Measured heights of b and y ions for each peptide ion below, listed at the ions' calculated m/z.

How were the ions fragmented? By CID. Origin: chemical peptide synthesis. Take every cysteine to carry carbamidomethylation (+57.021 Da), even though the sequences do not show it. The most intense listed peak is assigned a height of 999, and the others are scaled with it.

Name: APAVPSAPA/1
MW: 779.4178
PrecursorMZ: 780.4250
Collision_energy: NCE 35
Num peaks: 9
258.145 20 y3
339.203 60 b4
436.255 10 b5
442.230 559 y5
523.287 30 b6
541.298 70 y6
594.325 999 b7
691.377 70 b8
709.388 10 y8

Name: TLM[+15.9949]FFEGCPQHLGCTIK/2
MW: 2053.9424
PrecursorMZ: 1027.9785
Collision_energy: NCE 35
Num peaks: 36
361.245 42 y3
362.174 28 b3
509.243 42 b4
521.275 42 y4
527.279 14 y9^2+
578.297 324 y5
656.311 56 b5
682.792 14 b11^2+
691.381 267 y6
700.326 42 y12^2+
739.334 14 b12^2+
767.844 113 b13^2+
773.861 98 y13^2+
785.354 70 b6
828.440 239 y7
842.375 42 b7
847.860 211 b14^2+
898.384 56 b15^2+
920.913 267 y15^2+
954.926 42 b16^2+
956.498 42 y8
977.455 42 y16^2+
1002.406 127 b8
1053.551 999 y9
1213.582 183 y10
1227.517 42 b10
1270.603 703 y11
1364.576 98 b11
1399.646 338 y12
1477.660 183 b12
1534.682 42 b13
1546.714 155 y13
1693.782 70 y14
1694.712 113 b14
1795.760 14 b15
1908.844 28 b16

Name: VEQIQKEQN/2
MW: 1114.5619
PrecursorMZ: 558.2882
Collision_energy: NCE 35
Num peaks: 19
229.118 180 b2
261.119 120 y2
323.661 10 y5^2+
357.177 609 b3
390.162 100 y3
428.232 100 b7^2+
444.233 450 y7^2+
470.261 589 b4
492.261 999 b8^2+
508.754 270 y8^2+
518.257 809 y4
598.320 480 b5
646.315 829 y5
726.414 170 b6
759.400 719 y6
855.457 480 b7
887.458 310 y7
983.516 629 b8
1016.501 20 y8

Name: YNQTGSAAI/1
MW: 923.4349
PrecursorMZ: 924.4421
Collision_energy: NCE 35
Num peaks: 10
406.172 21 b3
418.230 11 y5
507.220 95 b4
519.277 158 y6
564.241 63 b5
647.336 200 y7
651.273 116 b6
722.310 515 b7
761.379 21 y8
793.348 999 b8

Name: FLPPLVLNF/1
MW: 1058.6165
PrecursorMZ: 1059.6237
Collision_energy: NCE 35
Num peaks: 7
568.349 10 b5
667.418 120 b6
702.419 20 y6
780.502 120 b7
799.471 999 y7
894.545 110 b8
912.555 10 y8